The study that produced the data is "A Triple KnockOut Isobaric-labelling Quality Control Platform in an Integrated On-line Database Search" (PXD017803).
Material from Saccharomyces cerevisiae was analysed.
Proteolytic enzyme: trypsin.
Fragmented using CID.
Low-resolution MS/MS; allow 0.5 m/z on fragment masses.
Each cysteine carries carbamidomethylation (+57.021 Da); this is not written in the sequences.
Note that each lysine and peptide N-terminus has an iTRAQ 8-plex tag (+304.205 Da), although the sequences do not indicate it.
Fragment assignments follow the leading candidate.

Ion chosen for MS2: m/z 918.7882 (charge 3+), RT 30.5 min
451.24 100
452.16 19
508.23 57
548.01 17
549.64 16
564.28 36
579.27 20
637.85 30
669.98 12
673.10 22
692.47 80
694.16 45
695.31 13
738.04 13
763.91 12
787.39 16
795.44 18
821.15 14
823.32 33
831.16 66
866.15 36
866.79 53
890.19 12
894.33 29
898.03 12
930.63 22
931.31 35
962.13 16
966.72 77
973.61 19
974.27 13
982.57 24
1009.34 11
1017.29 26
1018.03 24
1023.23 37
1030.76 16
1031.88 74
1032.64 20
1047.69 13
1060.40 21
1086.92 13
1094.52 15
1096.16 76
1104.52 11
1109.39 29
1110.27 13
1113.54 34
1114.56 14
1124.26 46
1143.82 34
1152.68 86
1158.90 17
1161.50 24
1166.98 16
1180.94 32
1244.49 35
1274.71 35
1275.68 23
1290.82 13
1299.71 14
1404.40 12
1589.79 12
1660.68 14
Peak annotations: {"y1 +K": 451.24, "y2 +G": 508.23, "y3 +A": 579.27, "y4 +D": 694.16, "y5 +E": 823.32, "y6 +A": 894.33, "y7 +E": 1023.23, "y8 +A": 1094.52, "b6": 890.19, "b9 +AAE": 1161.50, "b10(2+) +I": 637.85, "b11(2+) +A": 673.10, "b12(2+) +E": 738.04, "b13 +D": 1589.79, "b13(2+)": 795.44, "b14 +A": 1660.68, "b14(2+)": 831.16, "b15(2+) +A": 866.79, "b16(2+) +E": 931.31, "b17(2+) +A": 966.72, "b18(2+) +E": 1030.76, "b20(2+) +DA": 1124.26, "b21(2+) +G": 1152.68, "y1+i": 452.16, "y4+i": 695.31}
Rank 1: EAQADAAAEIAEDAAEAEDAGK
Confidence: 99%
Modifications: only the fixed ones | Chemical formula: C100[13C]14H184N30[15N]2O46 | Calculated mass: 2753.3453 Da | Precursor mass error: -0.9 ppm | Share of listed intensity explained: 48% | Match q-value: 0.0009 | Source protein: Suppressor protein STM1 (STM1, P39015) | Position in protein: 122-143 | Organism: Saccharomyces cerevisiae | Precursor neutral mass: 2753.343 Da